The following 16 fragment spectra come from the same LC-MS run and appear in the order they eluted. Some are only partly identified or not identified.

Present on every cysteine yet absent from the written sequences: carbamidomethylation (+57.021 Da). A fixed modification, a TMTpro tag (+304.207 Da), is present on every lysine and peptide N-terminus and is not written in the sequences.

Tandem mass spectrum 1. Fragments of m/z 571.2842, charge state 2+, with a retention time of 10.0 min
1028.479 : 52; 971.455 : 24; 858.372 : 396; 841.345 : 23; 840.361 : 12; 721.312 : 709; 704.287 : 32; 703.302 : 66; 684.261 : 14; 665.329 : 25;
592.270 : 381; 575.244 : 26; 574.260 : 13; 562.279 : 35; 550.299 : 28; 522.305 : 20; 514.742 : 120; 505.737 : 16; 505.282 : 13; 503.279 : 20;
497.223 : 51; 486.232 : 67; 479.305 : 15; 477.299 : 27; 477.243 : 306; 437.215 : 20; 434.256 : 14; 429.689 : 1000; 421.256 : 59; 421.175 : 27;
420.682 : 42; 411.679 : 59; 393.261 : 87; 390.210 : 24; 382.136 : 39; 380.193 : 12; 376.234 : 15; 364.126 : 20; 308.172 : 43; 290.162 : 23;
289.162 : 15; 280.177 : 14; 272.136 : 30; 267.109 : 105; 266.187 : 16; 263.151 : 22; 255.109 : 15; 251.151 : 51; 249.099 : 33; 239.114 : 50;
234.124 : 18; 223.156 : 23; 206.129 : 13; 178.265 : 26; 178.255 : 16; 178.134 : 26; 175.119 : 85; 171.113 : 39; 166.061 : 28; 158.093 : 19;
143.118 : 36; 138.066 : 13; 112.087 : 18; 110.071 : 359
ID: no reliable match

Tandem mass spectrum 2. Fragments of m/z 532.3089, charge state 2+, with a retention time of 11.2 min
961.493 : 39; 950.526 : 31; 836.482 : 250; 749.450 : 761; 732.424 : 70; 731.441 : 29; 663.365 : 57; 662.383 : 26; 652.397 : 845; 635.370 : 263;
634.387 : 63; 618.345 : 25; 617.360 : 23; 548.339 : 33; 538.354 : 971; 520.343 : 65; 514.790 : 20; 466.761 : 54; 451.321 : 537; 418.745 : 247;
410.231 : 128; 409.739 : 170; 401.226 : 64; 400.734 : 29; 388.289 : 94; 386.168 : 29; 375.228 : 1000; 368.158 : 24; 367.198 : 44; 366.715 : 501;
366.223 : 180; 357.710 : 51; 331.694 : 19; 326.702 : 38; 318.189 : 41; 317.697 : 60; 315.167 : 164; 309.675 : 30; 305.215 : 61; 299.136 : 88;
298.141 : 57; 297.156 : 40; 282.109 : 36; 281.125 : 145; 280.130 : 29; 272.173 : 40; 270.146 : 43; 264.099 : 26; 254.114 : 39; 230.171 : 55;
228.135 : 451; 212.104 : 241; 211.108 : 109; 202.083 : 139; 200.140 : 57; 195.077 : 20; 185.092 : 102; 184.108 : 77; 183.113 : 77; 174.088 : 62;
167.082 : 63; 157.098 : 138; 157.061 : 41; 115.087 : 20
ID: no confident match

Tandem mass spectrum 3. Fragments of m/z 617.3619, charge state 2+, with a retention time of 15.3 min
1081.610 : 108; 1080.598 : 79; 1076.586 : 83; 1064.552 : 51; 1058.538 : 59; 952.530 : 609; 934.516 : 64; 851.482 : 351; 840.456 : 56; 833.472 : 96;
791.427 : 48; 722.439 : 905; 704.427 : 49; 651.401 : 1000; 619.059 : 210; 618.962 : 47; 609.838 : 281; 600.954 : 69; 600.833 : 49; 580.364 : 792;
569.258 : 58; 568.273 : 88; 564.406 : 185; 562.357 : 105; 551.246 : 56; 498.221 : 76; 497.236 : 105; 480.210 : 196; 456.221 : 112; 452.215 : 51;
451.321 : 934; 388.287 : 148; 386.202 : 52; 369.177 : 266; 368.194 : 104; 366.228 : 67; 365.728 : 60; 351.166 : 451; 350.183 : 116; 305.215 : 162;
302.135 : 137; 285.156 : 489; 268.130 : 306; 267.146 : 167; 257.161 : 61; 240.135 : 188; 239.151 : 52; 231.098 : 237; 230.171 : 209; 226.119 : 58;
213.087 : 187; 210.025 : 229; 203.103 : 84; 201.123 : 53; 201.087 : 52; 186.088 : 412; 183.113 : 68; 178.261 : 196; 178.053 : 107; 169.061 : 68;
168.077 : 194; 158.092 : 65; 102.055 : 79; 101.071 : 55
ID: no reliable match

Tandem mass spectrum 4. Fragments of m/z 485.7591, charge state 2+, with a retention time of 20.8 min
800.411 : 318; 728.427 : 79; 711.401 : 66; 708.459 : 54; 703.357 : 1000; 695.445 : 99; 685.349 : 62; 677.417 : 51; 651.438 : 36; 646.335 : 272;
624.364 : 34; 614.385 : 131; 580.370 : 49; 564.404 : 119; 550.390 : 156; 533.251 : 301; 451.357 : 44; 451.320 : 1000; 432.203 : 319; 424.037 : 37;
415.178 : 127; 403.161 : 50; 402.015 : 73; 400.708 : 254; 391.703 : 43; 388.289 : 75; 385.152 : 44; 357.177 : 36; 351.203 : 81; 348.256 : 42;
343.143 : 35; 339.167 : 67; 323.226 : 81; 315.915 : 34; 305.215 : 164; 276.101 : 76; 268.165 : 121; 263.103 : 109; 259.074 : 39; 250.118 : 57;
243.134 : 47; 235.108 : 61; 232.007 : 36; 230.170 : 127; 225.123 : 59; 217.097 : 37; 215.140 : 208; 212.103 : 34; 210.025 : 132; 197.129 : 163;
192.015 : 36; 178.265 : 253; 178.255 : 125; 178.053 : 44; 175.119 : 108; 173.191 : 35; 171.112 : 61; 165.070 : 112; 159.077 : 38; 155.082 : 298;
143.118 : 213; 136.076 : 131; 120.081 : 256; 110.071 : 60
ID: unidentified

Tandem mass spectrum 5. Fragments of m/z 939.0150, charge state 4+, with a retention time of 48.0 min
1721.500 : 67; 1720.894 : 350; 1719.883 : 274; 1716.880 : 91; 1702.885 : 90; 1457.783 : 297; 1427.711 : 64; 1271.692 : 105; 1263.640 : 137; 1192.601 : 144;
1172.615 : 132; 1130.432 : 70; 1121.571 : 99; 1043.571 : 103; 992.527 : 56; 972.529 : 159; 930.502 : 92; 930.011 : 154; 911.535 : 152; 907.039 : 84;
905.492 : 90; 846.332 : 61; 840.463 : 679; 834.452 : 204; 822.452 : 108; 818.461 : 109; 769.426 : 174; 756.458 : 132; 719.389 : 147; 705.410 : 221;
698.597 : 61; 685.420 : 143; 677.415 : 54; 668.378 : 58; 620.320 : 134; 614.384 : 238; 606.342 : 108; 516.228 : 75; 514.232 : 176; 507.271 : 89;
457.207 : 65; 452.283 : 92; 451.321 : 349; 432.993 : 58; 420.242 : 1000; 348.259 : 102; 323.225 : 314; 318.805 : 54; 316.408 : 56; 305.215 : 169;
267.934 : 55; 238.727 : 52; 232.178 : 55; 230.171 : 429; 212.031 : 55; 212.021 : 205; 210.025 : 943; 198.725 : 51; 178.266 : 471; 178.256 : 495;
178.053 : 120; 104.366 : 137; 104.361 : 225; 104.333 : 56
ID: unknown

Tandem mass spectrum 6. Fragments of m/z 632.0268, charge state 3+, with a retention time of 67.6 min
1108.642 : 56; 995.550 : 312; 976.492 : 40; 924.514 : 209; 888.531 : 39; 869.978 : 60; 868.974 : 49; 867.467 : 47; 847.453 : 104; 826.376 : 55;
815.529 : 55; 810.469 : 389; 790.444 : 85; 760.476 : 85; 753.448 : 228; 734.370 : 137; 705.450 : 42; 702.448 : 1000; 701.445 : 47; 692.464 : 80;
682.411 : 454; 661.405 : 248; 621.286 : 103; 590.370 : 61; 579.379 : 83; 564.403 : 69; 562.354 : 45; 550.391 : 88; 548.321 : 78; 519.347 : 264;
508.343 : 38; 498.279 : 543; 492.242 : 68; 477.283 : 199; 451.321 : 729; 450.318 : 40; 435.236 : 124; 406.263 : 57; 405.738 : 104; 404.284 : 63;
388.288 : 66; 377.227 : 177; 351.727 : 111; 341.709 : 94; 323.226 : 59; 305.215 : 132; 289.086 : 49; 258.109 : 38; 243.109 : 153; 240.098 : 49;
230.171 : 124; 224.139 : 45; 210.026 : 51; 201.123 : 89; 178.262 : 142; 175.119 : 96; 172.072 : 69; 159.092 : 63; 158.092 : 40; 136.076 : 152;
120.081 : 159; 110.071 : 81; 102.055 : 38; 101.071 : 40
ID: unassigned

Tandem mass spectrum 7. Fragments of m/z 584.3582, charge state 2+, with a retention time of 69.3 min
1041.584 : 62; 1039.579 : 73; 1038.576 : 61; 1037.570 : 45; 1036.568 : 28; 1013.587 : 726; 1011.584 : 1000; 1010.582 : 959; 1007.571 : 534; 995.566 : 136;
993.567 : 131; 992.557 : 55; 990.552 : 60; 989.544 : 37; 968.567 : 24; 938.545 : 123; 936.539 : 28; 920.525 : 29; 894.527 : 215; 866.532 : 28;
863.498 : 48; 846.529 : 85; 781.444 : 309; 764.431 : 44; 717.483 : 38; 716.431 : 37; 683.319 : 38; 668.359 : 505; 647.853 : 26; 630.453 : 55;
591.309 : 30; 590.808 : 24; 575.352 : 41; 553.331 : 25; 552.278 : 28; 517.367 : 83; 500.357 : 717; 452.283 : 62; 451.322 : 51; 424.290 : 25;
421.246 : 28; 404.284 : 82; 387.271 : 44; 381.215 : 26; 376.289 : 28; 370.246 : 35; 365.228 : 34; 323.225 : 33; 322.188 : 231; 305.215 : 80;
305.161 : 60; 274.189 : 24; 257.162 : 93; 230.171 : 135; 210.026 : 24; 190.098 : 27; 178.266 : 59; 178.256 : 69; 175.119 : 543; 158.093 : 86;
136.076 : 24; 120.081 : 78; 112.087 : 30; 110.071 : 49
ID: FTDILVR
ID confidence: 85%
Identified fragments:
y4	500.36
y1	175.12
b3	668.36
b4	781.44
b5	894.53
y2-NH3	257.16
y1-NH3	158.09
tag ion	305.22
immonium F	120.08
b1	452.28
y3	387.27
p-H2O++	575.35
y6	716.43
y3-NH3	370.25
immonium R-NH3	112.09
a5	866.53
a1	424.29
b2	553.33
y2	274.19

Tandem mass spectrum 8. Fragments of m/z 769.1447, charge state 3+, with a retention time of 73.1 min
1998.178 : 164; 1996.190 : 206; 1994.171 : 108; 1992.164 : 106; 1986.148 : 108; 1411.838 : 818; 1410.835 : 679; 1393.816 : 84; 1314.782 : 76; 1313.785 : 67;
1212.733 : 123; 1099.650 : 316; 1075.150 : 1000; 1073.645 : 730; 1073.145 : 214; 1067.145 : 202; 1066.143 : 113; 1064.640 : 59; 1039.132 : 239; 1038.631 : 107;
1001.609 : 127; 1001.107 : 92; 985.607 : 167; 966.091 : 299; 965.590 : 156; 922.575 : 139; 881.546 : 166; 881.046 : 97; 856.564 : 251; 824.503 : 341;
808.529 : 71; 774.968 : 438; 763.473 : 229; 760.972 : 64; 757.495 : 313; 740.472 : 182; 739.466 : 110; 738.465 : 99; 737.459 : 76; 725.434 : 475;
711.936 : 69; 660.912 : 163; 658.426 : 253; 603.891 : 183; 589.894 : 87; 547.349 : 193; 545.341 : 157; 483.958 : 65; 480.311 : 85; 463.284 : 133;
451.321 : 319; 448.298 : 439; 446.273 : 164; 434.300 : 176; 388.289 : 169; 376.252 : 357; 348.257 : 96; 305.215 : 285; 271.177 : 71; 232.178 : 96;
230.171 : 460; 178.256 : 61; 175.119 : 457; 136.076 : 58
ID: no confident match

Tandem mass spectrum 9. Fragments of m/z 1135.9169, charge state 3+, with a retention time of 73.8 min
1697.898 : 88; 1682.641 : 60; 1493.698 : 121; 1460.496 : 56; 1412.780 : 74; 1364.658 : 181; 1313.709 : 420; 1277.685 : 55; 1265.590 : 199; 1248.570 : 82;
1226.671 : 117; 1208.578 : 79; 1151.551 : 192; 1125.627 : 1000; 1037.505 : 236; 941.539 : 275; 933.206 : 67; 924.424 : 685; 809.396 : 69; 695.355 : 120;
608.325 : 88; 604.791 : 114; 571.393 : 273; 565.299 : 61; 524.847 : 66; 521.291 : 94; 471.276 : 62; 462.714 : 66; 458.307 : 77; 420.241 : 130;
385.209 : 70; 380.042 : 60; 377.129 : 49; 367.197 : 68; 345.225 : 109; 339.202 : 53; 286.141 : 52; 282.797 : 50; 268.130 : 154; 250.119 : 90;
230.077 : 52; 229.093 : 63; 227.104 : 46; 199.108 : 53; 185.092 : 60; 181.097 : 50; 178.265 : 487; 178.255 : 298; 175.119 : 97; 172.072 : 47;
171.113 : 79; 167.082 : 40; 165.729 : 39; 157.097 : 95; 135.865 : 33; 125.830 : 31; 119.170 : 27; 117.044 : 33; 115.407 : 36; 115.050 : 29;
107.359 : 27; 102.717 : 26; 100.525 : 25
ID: unknown

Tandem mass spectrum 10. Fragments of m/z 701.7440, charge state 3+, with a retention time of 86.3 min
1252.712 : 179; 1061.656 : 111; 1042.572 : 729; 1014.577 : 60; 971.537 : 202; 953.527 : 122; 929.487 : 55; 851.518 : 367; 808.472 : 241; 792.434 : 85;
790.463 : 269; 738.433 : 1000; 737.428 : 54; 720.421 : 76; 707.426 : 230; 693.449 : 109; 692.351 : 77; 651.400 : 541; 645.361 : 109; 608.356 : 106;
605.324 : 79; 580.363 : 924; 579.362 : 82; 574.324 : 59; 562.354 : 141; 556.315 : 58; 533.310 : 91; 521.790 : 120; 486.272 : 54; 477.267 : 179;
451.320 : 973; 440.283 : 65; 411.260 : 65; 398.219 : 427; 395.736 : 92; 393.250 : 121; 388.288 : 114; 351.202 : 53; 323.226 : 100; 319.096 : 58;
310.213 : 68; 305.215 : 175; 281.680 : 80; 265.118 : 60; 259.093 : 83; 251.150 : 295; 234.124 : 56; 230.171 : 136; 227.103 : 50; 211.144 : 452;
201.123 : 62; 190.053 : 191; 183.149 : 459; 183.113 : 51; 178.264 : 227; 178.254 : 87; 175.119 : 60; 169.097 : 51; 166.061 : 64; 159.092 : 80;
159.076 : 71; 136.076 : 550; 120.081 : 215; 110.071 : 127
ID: unidentified

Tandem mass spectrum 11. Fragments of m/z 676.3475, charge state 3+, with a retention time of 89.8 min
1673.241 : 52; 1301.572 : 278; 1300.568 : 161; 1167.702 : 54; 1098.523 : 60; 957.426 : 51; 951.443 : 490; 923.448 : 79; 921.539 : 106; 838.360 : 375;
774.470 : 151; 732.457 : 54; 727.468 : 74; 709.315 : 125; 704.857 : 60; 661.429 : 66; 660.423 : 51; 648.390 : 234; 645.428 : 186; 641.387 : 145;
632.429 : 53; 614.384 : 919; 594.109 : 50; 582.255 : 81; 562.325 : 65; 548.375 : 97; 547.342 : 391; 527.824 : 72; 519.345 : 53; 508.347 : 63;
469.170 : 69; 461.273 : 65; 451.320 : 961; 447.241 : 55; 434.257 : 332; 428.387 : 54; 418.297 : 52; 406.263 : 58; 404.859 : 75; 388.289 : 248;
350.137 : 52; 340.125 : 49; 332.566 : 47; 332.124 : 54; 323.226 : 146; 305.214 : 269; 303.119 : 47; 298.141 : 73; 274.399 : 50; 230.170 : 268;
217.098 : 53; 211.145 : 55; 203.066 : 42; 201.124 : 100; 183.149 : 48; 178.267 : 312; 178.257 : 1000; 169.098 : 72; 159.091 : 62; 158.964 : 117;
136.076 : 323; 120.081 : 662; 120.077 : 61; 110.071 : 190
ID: no reliable match

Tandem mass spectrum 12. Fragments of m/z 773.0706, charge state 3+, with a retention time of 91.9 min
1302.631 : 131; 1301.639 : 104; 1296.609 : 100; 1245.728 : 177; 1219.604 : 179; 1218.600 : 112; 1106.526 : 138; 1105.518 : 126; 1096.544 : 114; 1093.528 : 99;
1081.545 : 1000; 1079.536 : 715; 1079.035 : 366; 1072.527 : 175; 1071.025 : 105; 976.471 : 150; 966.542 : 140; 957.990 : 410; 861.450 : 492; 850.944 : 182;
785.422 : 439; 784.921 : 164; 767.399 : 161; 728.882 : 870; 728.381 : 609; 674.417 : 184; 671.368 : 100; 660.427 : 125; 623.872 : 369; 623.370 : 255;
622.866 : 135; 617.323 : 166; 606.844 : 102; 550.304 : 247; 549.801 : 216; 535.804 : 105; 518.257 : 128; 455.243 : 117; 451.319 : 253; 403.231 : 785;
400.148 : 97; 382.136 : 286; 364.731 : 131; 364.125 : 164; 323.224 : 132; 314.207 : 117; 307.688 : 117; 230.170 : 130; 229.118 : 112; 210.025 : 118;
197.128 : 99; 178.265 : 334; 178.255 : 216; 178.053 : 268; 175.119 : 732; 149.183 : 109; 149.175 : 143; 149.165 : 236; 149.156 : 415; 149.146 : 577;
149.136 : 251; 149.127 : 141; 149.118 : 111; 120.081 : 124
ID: none found

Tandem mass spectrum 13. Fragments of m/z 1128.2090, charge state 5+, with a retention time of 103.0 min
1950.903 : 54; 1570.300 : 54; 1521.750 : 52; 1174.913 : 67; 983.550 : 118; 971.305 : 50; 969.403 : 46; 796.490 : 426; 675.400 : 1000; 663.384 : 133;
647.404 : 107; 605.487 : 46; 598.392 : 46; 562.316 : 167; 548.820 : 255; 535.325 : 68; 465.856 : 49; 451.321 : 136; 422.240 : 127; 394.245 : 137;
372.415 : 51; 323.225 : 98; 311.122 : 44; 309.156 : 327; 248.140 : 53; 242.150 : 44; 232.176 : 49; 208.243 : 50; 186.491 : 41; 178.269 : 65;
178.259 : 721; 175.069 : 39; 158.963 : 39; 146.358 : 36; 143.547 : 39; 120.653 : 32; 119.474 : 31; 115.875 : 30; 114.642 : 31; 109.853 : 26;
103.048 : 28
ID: no peptide assigned

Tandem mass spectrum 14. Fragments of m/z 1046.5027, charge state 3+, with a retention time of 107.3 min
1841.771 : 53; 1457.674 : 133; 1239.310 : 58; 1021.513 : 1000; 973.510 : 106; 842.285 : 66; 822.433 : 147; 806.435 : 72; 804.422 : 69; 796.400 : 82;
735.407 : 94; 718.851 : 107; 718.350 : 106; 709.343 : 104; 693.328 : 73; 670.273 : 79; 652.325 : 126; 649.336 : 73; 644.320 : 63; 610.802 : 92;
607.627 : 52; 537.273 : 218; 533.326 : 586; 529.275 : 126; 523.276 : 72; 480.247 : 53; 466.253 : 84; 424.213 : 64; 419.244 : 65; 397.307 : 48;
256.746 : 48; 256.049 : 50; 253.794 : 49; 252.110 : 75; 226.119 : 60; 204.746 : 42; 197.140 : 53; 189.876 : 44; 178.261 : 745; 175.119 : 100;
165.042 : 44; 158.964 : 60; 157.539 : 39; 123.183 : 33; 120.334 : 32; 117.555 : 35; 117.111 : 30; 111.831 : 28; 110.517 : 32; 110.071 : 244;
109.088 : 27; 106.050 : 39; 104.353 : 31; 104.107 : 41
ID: not identified
Part of the spectrum fits: LDWSHNFTNM[Oxidation]LGYTDPQFTELMR/3 at m/z 1046.17, with y1 175.12, y3 419.24, b2 533.33, y5 649.34, y6 796.40, b4 806.44, y8 1021.51, y12 1457.67

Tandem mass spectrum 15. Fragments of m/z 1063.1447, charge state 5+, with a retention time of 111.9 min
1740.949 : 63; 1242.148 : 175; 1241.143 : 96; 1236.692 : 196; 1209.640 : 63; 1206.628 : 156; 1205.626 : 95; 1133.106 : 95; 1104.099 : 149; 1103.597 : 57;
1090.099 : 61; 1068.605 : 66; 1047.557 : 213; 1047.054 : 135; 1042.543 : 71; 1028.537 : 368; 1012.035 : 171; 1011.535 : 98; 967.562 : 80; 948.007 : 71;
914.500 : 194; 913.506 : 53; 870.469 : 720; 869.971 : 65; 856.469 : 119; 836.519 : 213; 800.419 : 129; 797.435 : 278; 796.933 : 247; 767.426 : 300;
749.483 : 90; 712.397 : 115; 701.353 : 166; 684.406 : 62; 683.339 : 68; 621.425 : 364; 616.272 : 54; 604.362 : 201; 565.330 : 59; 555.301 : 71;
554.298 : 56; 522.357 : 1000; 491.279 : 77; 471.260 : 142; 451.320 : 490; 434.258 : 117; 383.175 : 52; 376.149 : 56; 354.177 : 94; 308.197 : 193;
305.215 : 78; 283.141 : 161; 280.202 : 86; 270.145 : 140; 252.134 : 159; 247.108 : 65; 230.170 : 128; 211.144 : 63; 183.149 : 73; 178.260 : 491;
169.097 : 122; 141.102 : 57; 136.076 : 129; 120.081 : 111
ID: unassigned

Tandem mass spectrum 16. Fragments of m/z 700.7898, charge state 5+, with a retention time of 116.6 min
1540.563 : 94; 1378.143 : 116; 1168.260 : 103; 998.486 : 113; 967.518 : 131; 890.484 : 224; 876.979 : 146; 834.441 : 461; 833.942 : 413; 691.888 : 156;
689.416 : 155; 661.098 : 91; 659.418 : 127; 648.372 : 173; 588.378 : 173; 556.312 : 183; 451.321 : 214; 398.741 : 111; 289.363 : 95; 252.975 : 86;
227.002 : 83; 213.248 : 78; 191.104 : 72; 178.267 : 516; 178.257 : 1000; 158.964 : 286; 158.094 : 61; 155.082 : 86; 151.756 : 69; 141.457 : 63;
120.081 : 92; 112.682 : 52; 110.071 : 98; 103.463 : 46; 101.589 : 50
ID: unassigned

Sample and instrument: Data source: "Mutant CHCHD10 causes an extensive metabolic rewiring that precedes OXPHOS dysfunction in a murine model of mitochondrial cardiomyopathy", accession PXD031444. Organism of origin: Mus musculus. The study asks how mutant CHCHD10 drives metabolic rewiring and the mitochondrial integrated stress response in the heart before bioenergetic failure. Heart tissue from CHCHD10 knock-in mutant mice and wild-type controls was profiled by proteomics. Conditions of this sample: material: heart. Enzyme used for proteolysis: trypsin. Instrument used: Orbitrap Fusion Lumos. Fragmentation used: HCD.